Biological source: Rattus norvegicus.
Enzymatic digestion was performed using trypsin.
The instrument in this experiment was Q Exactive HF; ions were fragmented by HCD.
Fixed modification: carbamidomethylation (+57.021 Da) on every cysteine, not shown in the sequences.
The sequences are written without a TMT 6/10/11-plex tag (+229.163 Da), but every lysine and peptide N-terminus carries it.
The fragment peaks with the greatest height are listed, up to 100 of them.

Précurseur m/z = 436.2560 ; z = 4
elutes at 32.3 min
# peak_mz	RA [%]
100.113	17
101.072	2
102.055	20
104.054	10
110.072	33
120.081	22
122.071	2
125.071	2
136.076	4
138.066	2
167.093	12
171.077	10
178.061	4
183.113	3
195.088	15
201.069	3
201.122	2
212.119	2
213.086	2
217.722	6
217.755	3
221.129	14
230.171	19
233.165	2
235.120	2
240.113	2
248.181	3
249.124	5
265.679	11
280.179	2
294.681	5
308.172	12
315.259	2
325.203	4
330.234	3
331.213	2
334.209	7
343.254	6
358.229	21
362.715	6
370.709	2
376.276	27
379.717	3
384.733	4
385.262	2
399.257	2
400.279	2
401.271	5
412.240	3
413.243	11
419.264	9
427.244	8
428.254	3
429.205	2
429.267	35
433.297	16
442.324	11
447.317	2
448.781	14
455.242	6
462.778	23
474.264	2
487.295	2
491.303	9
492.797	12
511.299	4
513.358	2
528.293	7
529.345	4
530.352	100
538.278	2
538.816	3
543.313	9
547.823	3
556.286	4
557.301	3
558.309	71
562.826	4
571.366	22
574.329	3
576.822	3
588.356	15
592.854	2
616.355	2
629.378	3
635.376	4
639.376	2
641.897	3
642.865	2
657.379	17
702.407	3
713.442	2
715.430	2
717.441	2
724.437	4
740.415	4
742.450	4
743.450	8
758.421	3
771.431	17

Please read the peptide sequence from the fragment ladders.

In neutral form, the 4+ precursor at m/z 436.2560 has a mass of 1740.995 Da.

y ladder from the C-terminus, baseline water + proton = 19.018:
y1 376.276: +357.258 = K(+229.16)
y2 433.297: +57.021 = G
y3 530.352: +97.055 = P
y5 724.437: +194.085 = a gap that may be G + H (this step gives no order)
Gap from the last y ion to MH+: 1017.57 = an unread stretch

The b ladder begins at 1.007 (a proton) and is read from the N-terminus:
b1 358.229: +357.222 = Q with the terminal +229.16
b2 429.267: +71.038 = A
b3 558.309: +129.042 = E
b4 657.379: +99.070 = V
b5 758.421: +101.042 = T

From b 758.421, y 724.437 and the neutral mass: 260.15 = a gap that may be F + L/I (this step gives no order)

So far the sequence reads QAEVT{260.15}{194.085}PGK, with masses in place of the unread parts.

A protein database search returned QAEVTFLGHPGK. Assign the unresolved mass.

FL accounts for the 260.15 gap (calc. 260.152).
GH accounts for the 194.085 gap (calc. 194.080).
Its calculated mass is 1740.993 Da, and the precursor gives 1740.995.

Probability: 99%
Fragment ions: 101.072 [imm(Q)] | 102.055 [imm(E)] | 110.072 [imm(H)] | 120.081 [imm(F)] | 167.093 [internal-GH-CO] | 183.113 [internal-VT-H2O] | 195.088 [internal-GH] | 201.122 [internal-VT] | 221.129 [internal-TF-CO] | 230.171 [whole tag] | 235.120 [internal-HP] | 249.124 [internal-TF] | 265.679 [y(3)(2+)] | 308.172 [internal-LGH] | 330.234 [a(1)] | 334.209 [y(4)(2+)] | 358.229 [b(1)] | 362.715 [y(5)(2+)] | 376.276 [y(1)] | 401.271 [a(2)] | 412.240 [b(2)-NH3] | 419.264 [y(6)(2+)] | 429.267 [b(2)] | 433.297 [y(2)] | 455.242 [internal-FLGH] | 492.797 [y(7)(2+)] | 530.352 [y(3)] | 543.313 [y(8)(2+)] | 558.309 [b(3)] | 592.854 [y(9)(2+)] | 657.379 [b(4)] | 724.437 [y(5)] | 740.415 [b(5)-H2O] | 758.421 [b(5)]